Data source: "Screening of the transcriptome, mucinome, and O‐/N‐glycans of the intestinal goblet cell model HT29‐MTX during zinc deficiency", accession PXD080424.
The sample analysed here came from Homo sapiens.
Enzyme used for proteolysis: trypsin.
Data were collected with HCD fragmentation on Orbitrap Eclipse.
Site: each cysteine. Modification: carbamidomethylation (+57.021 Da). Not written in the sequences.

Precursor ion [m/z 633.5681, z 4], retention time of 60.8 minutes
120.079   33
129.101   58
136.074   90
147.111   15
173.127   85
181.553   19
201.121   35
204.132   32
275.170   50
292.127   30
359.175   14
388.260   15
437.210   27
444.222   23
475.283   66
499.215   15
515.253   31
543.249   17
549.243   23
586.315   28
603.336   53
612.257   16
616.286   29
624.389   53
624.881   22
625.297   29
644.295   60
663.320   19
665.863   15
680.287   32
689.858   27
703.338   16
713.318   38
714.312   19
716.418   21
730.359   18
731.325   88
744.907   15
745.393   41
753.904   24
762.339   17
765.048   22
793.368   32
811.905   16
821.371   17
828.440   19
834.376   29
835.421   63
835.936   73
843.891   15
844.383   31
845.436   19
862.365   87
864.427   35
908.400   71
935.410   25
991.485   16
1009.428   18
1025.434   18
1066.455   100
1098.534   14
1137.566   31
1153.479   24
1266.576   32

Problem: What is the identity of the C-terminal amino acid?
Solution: Lysine, symbol K.

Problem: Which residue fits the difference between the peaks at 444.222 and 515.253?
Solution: gap=71.031; residue=alanine (A); residue mass=71.037

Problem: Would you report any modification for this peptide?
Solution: Negative.

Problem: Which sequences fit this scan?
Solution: SRAEAESMYQIKYEELQSLAGK 99%

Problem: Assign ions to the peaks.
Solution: 136.07: immonium Y, 731.33: b7, 862.37: b8, 173.13: int(SL-CO), 908.40: b15^2+, 475.28: y5, 835.42: y14^2+, 644.30: b6, 129.10: y1-H2O, 603.34: y6, 275.17: y3, 745.39: y13-NH3^2+, 713.32: b7-H2O, 201.12: int(SL), 204.13: y2, 1266.58: b11, 515.25: b5, 1137.57: y10, 292.13: int(YQ), 586.32: y6-NH3, 1153.48: b10, 753.90: y13^2+, 444.22: b4, 716.42: y7, 714.31: b7-NH3, 828.44: y8-NH3, 1025.43: b9, 744.91: y13-H2O^2+, 147.11: y1, 388.26: y4, 843.89: b14^2+

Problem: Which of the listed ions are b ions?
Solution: b4, b5, b6, b7, b8, b9, b10, b11, b14 and b15.

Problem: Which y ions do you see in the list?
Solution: y1, y2, y3, y4, y5, y6, y7, y10, y13 and y14.

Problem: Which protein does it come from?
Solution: Keratin, type II cytoskeletal 8 (KRT8, P05787), residues 274 to 295.